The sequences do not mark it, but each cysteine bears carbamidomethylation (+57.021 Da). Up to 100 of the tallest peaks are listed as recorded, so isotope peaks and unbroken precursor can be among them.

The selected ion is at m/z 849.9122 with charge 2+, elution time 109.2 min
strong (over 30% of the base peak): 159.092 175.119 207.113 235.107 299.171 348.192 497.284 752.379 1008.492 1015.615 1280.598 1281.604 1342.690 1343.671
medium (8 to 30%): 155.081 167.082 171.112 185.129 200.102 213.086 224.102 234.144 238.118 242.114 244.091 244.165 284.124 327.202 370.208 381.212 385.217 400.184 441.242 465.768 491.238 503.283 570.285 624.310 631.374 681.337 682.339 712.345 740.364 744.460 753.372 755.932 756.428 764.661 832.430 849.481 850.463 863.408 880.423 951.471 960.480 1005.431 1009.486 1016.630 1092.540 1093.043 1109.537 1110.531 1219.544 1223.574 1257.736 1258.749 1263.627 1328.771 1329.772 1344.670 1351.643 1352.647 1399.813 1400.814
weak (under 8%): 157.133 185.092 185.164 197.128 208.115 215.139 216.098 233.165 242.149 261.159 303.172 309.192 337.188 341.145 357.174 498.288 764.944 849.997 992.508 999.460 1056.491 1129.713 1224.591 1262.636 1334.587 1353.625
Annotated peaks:
234.144 → y2
381.212 → y3
624.310 → y5
681.337 → y6
752.379 → y7
880.423 → y8
951.471 → y9
1008.492 → y10
1109.537 → y11
1223.574 → y12
1280.598 → y13
1351.643 → y14
235.107 → b2
348.192 → b3
863.408 → y8-NH3
1334.587 → y14-NH3
207.113 → a2
242.149 → int. LAG
159.092 → Imm-W
208.115 → a2 iso1
682.339 → y6 iso1
1009.486 → y10 iso1
1110.531 → y11 iso1
1281.604 → y13 iso1
1352.647 → y14 iso1
Proposed peptide: SFLAGNTGAQAGGWFSK
Certainty: 0.99
Other possibilities: none close
Mods: none; Formula: C77H111N21O23; Mass error: -3.7 ppm; Precursor neutral mass: 1697.810 Da
Likely also present: GIQAAEISAILKDQIK [z=2] - b2 171.112, b3 299.171, b4 370.208, b5 441.242, y4 503.283, b6 570.285, y5 631.374, y6 744.460, y9 1015.615, y11 1257.736, y12 1328.771, y13 1399.813

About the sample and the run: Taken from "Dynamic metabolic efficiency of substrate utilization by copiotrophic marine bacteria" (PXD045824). The study's record names Alteromonas macleodii and Ruegeria pomeroyi DSS-3. Experimental condition: strain: DSS-3; material: cells; medium: acetate. Protease for the digest: trypsin. Run on Orbitrap Fusion.